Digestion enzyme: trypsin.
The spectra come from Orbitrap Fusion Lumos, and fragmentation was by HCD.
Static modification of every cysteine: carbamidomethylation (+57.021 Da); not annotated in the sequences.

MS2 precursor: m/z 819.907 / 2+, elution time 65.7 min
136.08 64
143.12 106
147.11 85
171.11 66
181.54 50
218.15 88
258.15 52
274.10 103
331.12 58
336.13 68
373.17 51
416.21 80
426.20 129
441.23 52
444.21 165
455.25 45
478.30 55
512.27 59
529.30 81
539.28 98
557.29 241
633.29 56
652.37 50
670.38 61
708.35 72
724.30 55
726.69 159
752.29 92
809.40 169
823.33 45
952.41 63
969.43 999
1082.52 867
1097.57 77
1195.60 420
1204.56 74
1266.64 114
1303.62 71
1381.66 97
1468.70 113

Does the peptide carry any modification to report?
No reportable modification.

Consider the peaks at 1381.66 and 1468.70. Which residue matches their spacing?
Difference 87.04, in line with serine (S) (residue mass 87.03).

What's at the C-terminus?
K (lysine).

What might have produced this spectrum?
GLSDALICTDDFIAK (confidence 0.99)

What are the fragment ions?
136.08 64 ?
143.12 106 a2
147.11 85 y1
171.11 66 b2
181.54 50 ?
218.15 88 y2
258.15 52 b3
274.10 103 internal SDA
331.12 58 ?
336.13 68 ?
373.17 51 b4
416.21 80 a5
426.20 129 b5-H2O
441.23 52 ?
444.21 165 b5
455.25 45 ?
478.30 55 y4
512.27 59 ?
529.30 81 a6
539.28 98 b6-H2O
557.29 241 b6
633.29 56 ?
652.37 50 b7-H2O
670.38 61 b7
708.35 72 y6
724.30 55 ?
726.69 159 ?
752.29 92 ?
809.40 169 y7
823.33 45 ?
952.41 63 y8-NH3
969.43 999 y8
1082.52 867 y9
1097.57 77 ?
1195.60 420 y10
1204.56 74 ?
1266.64 114 y11
1303.62 71 ?
1381.66 97 y12
1468.70 113 y13